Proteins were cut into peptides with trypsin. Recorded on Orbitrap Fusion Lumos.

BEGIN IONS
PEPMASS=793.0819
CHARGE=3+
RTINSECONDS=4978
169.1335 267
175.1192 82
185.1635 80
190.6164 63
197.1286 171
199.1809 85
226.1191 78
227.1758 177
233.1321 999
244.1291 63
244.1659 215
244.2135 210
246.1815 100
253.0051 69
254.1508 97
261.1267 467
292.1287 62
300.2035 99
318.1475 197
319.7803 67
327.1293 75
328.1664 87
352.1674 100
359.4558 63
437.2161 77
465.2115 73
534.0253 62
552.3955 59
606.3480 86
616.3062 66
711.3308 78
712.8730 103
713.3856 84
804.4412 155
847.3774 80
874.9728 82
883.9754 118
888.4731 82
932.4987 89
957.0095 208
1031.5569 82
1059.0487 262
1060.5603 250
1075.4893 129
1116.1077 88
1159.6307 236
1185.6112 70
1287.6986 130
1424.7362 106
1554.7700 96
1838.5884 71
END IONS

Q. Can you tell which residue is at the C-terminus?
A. K = lysine.

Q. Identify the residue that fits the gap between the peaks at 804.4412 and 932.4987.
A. The interval measures 128.0575 and matches glutamine (Q), residue mass 128.0586.

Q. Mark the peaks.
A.
- y2 +VK, 246.18
- y7, 804.44
- y8 +Q, 932.50
- y9 +Q, 1060.56
- y10 +V, 1159.63
- y11 +Q, 1287.70
- y12 +H, 1424.74
- y12^2, 712.87
- y16^2, 957.01
- y18^2 +GF, 1059.05
- b2 +M(ox)L, 261.13
- b3 +G, 318.15
- b4 +F, 465.21
- y15-NH3^2, 874.97
- b2-CH4SO, 197.13
- b3-CH4SO, 254.15
- a2, 233.13
- int(GFF), 352.17

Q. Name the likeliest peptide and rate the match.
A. M(ox)LGFFVIEHQVQQTTENIVK (secure, 99%)

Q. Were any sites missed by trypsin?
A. Count: 0.

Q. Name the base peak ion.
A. The peak at m/z 233.1321 is a2: the first 2 residues (ML), charge 1+, minus CO.

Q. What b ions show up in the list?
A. b2, b3 and b4.

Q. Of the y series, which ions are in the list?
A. y2, y7, y8, y9, y10, y11, y12, y16 and y18.